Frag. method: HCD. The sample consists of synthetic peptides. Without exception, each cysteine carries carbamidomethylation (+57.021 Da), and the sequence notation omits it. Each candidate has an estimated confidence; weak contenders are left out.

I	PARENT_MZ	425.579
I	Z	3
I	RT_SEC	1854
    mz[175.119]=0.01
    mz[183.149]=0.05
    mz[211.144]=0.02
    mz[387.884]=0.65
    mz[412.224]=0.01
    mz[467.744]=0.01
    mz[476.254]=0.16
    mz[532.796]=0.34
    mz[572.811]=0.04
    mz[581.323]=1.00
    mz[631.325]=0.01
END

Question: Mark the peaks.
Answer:
y9^2+: 581.323
y9^3+: 387.884
y8^2+: 532.796
y7^2+: 476.254
a2: 183.149
y9-17^2+: 572.811
b2: 211.144
y1: 175.119
y7-17^2+: 467.744
y6^2+: 412.224

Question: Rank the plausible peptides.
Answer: IPLQRLESYR
Estimated probability: 0.99